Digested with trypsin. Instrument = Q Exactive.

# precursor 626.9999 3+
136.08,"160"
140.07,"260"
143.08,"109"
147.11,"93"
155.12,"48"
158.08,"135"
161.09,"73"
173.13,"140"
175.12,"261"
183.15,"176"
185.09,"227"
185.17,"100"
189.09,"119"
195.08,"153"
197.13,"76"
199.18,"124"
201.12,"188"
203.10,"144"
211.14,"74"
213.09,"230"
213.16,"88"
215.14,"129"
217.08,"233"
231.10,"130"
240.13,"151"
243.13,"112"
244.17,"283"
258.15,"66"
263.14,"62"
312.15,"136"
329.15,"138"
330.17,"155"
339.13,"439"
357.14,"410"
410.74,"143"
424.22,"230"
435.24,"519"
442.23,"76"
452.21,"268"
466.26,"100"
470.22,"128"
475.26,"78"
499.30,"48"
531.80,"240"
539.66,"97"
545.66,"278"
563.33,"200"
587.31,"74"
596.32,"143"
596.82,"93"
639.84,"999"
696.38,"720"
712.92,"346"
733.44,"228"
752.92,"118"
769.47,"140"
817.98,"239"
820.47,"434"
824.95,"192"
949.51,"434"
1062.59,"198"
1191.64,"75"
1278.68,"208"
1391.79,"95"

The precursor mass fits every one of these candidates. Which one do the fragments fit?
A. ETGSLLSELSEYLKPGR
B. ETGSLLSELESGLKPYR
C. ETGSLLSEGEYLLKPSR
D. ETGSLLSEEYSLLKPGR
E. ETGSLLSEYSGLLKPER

Which one? B, ETGSLLSELESGLKPYR. b and y ions matched in the spectrum: 14 for A, 18 for B, 11 for C, 11 for D and 11 for E.

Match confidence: confident
Peaks accounted for: 639.84: y11^2 | 696.38: y12^2 | 435.24: y3 | 949.51: y8 | 820.47: y7 | 357.14: b4-H2O | 175.12: y1 | 531.80: y9^2 | 217.08: internal SE | 213.09: b2-H2O | 733.44: y6 | 1278.68: y11 | 563.33: y4 | 1062.59: y9 | 824.95: y15^2 | 201.12: internal SL | 136.08: immonium Y | 330.17: internal LSE | 240.13: internal GSL-H2O | 203.10: a2 | 410.74: y7^2 | 596.32: y10^2 | 173.13: internal SL-CO | 312.15: internal LSE-H2O | 231.10: b2 | 215.14: internal EL-CO | 470.22: b5-H2O | 189.09: internal SE-CO | 752.92: y13^2 | 243.13: internal EL | 466.26: y8-H2O^2 | 475.26: y8^2 | 1191.64: y10 | 587.31: y10-H2O^2 | 258.15: internal GSL